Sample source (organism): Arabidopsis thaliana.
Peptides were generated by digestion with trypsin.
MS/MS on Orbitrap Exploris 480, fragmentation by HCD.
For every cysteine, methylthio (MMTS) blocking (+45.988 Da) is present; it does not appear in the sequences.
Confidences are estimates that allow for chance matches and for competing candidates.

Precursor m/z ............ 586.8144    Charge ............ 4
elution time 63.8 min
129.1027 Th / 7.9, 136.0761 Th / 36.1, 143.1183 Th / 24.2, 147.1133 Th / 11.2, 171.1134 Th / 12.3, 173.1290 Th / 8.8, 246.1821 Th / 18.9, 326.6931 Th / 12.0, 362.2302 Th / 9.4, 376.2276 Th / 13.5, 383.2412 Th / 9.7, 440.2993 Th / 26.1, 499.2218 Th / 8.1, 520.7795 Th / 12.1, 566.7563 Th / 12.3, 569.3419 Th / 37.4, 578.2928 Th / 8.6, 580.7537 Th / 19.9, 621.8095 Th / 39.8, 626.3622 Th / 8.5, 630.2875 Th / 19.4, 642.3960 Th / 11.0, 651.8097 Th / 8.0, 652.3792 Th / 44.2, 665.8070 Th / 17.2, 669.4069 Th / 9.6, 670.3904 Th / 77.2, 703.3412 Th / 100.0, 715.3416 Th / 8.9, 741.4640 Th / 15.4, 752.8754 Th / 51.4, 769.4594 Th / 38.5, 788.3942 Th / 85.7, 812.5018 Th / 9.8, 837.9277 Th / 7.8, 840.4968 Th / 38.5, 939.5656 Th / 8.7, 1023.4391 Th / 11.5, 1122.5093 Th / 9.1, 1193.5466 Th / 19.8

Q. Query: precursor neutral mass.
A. Mass (neutral) 2343.228 Da, computed as (m/z − 1.00728) × 4.

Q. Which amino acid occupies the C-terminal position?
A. Lysine, i.e. K.

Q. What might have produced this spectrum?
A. RLGIQ(+0.98)TVAVYSDADRDSLHVK - 99%

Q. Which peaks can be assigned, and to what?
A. 147.1133 is y1+, 246.1821 is y2+, 383.2412 is y3+, 520.7795 is y9++, 578.2928 is y10++, 621.8095 is y11++, 703.3412 is y12++, 752.8754 is y13++, 788.3942 is y14++, 837.9277 is y15++, 440.2993 is b4+, 569.3419 is b5+, 670.3904 is b6+, 769.4594 is b7+, 840.4968 is b8+, 939.5656 is b9+, 129.1027 is y1-H2O+, 652.3792 is b6-H2O+, 326.6931 is b6-H2O++, 376.2276 is b7-H2O++, 642.3960 is a6+, 741.4640 is a7+, 812.5018 is a8+, 143.1183 is internal LG-CO, 171.1134 is internal LG, 136.0761 is imm(Y)